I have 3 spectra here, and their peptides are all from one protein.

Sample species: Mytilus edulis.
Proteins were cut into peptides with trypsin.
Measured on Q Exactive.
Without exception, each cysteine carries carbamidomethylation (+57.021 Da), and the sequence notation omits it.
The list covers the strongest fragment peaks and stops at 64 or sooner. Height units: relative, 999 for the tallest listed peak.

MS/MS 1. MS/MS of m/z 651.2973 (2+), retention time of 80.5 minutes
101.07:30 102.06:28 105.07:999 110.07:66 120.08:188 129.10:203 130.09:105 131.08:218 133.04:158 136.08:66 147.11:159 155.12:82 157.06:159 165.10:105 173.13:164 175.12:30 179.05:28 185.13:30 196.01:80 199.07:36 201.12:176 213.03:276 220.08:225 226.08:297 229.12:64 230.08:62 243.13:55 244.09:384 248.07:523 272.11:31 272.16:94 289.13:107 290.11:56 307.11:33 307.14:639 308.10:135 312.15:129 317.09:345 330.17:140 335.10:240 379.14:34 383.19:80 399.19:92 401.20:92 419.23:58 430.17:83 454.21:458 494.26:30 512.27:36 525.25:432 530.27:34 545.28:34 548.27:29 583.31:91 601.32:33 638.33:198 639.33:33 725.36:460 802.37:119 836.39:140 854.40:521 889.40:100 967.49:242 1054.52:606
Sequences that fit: {"SCSIESLAFCK": "confident"}
Fragment annotation: 147.11 [y1] | 307.14 [y2] | 454.21 [y3] | 525.25 [y4] | 638.33 [y5] | 725.36 [y6] | 854.40 [y7] | 967.49 [y8] | 1054.52 [y9] | 248.07 [b2] | 335.10 [b3] | 129.10 [y1-18] | 130.09 [y1-17] | 289.13 [y2-18] | 290.11 [y2-17] | 836.39 [y7-18] | 317.09 [b3-18] | 430.17 [b4-18] | 220.08 [a2] | 307.11 [a3] | 173.13 [internal SI-28] | 185.13 [internal LA] | 201.12 [internal SI] | 243.13 [internal IE] | 272.16 [internal SLA] | 308.10 [internal FC] | 312.15 [internal SIE-18] | 330.17 [internal SIE] | 379.14 [internal AFC] | 401.20 [internal ESLA] | 419.23 [internal SLAF] | 102.06 [Imm-E] | 120.08 [Imm-F] | 133.04 [Imm-C(cam)]

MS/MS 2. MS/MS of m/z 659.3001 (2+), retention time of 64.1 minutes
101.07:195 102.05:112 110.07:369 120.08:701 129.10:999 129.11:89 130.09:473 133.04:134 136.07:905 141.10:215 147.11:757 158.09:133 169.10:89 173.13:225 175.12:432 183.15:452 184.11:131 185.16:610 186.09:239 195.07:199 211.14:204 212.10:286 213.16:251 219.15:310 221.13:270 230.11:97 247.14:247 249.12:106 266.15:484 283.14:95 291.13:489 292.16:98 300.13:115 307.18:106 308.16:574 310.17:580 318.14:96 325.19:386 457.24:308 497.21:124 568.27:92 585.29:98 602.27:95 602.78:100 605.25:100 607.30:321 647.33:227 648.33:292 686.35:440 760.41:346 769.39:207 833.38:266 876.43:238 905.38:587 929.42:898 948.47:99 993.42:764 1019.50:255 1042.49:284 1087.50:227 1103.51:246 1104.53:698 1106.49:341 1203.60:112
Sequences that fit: {"NPLCM[Oxidation]TQFYK": "confident"}
Fragment annotation: 147.11 [y1] | 310.17 [y2] | 457.24 [y3] | 585.29 [y4] | 686.35 [y5] | 833.38 [y6] | 993.42 [y7] | 497.21 [y7(2+)] | 1106.49 [y8] | 602.27 [y9(2+)] | 212.10 [b2] | 325.19 [b3] | 129.10 [y1-18] | 130.09 [y1-17] | 292.16 [y2-18] | 568.27 [y4-17] | 929.42 [y7-64] | 1042.49 [y8-64] | 195.07 [b2-17] | 307.18 [b3-18] | 308.16 [b3-17] | 184.11 [a2] | 101.07 [Imm-Q] | 120.08 [Imm-F] | 133.04 [Imm-C(cam)] | 136.07 [Imm-Y]

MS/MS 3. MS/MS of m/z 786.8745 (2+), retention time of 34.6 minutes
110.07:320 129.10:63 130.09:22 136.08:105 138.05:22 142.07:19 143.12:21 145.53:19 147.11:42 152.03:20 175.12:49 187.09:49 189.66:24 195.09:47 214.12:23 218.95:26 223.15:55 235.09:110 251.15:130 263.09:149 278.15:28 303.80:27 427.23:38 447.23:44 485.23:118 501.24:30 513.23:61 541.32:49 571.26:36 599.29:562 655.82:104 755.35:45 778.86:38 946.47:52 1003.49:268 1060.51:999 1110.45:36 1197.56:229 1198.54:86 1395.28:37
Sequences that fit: {"MMLHGGGSQLNTGNR": "confident"}
Fragment annotation: 175.12 [y1] | 447.23 [y4] | 946.47 [y9] | 1003.49 [y10] | 1060.51 [y11] | 1197.56 [y12] | 599.29 [y12(2+)] | 655.82 [y13(2+)] | 263.09 [b2] | 513.23 [b4] | 235.09 [a2] | 485.23 [a4] | 195.09 [internal HG] | 223.15 [internal LH-28] | 251.15 [internal LH] | 110.07 [Imm-H]

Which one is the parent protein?
Carnitine O-acetyltransferase (MEDL_67264, A0A8S3VE65).

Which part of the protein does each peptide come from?
NPLCMTQFYK (114-123), MMLHGGGSQLNTGNR (254-268), SCSIESLAFCK (417-427).

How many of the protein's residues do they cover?
Out of 573 residues, 36; that is 6%.